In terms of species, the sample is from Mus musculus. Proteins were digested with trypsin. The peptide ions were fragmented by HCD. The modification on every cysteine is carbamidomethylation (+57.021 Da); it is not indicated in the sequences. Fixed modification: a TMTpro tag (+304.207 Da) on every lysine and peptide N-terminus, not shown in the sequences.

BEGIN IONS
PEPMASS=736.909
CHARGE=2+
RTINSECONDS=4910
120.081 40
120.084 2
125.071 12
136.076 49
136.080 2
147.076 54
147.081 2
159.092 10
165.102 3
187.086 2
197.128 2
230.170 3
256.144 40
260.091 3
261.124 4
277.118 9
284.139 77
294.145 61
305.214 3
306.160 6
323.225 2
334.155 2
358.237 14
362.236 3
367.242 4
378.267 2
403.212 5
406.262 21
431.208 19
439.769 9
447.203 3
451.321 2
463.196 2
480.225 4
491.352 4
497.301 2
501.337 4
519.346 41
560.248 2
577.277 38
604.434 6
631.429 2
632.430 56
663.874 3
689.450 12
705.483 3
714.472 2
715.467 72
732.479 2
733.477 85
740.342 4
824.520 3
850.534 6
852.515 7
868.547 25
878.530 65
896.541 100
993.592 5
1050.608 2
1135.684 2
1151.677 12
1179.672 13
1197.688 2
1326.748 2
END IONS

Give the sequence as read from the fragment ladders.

Charge 2+ and m/z 736.909 put the neutral mass of the precursor at 1471.803 Da.

Starting from water plus a proton (19.018), the y series reads from the C-terminus:
y1 147.076: +128.058 = Q
y2 294.145: +147.069 = F
y3 480.225: +186.080 = W
y4 577.277: +97.052 = P
y5 740.342: +163.065 = Y
Taking the last y ion from MH+ leaves 732.47 = a gap that this step does not resolve

Series: b; read from: N-terminus; start: a proton (1.007):
b1 406.262: +405.255 = T with the terminal +304.21
b2 519.346: +113.084 = L/I
b3 632.430: +113.084 = L/I
b4 733.477: +101.047 = T
b5 896.541: +163.064 = Y
b6 993.592: +97.051 = P
b7 1179.672: +186.080 = W
b8 1326.748: +147.076 = F
Step from the last b ion to MH+ less water: 128.05 = Q

The sequence assigned to this spectrum is TIITYPWFQ, and its computed mass is 1471.804 Da. The steps do not tell L from I, so the letters chosen there are not shown by the ladders.

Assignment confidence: very high
Fragment matches: {"120.081": "imm. F", "136.076": "imm. Y", "147.076": "y1+", "159.092": "imm. W", "256.144": "internal-PW-CO", "261.124": "internal-YP", "277.118": "y2-NH3+", "284.139": "internal-PW", "294.145": "y2+", "305.214": "whole tag", "306.160": "internal-WF-CO", "334.155": "internal-WF", "378.267": "a1+", "406.262": "b1+", "431.208": "internal-PWF", "447.203": "internal-YPW", "463.196": "y3-NH3+", "480.225": "y3+", "491.352": "a2+", "501.337": "b2-H2O+", "519.346": "b2+", "560.248": "y4-NH3+", "577.277": "y4+", "604.434": "a3+", "632.430": "b3+", "705.483": "a4+", "715.467": "b4-H2O+", "733.477": "b4+", "740.342": "y5+", "868.547": "a5+", "878.530": "b5-H2O+", "896.541": "b5+", "993.592": "b6+", "1151.677": "a7+", "1179.672": "b7+", "1326.748": "b8+"}